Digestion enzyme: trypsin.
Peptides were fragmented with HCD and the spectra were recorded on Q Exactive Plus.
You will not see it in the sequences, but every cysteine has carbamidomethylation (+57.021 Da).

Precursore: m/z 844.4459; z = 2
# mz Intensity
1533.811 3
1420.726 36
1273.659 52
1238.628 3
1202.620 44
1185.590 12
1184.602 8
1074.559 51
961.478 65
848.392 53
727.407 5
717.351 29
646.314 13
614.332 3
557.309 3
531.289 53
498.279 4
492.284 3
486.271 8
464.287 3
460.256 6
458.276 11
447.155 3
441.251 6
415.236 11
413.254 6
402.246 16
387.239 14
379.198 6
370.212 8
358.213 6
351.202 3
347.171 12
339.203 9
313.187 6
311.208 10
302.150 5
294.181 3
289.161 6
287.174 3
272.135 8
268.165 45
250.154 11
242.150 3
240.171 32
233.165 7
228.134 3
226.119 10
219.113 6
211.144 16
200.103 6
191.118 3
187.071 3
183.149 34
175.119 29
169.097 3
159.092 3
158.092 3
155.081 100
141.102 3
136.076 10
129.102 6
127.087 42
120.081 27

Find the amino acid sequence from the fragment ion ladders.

Precursor record: m/z 844.4459 | charge 2+ | neutral mass 1686.877 Da.

For the y series, read from the C-terminus and start from water plus a proton (19.018):
y1 175.119: +156.101 = R
y2 289.161: +114.042 = N
y3 402.246: +113.085 = L/I
y4 531.289: +129.043 = E
y5 646.314: +115.025 = D
y6 717.351: +71.037 = A
y7 848.392: +131.041 = M
y8 961.478: +113.086 = L/I
y9 1074.559: +113.081 = L/I
y10 1202.620: +128.061 = Q
y11 1273.659: +71.039 = A
y12 1420.726: +147.067 = F
y13 1533.811: +113.085 = L/I
Step from the final y ion to the whole peptide (MH+): 154.07 = a gap, perhaps G + P

We read the b series from the N-terminus, starting from a proton (1.007):
b2 155.081: +154.074 = a gap, perhaps G + P
b3 268.165: +113.084 = L/I
b4 415.236: +147.071 = F
b5 486.271: +71.035 = A
b6 614.332: +128.061 = Q
b7 727.407: +113.075 = L/I

Reading, N- to C-terminus: (154.074 Da)LFAQLLMADELNR (unresolved stretches are given as masses). Any L could be I.

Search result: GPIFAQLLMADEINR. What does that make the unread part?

The gap of 154.074 is GP, calculated 154.074.
Whole peptide: calculated 1686.876 Da, measured 1686.877.

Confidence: confident
What each peak is:
y1 175.119
y2 289.161
y3 402.246
y4 531.289
y5 646.314
y6 717.351
y7 848.392
y8 961.478
y9 1074.559
y10 1202.620
y11 1273.659
y12 1420.726
y13 1533.811
b2 155.081
b3 268.165
b4 415.236
b5 486.271
b6 614.332
b7 727.407
y1-NH3 158.092
y2-NH3 272.135
y10-H2O 1184.602
y10-NH3 1185.590
b3-H2O 250.154
a2 127.087
a3 240.171
a4 387.239
a5 458.276
int(PI-CO) 183.149
int(AD) 187.071
int(FA-CO) 191.118
int(AQ) 200.103
int(PI) 211.144
int(FA) 219.113
int(IN) 228.134
int(QL) 242.150
int(AQL) 313.187
int(FAQ) 347.171
int(PIF) 358.213
int(MADE) 447.155
int(IFAQ) 460.256
int(PIFAQ) 557.309
imm. F 120.081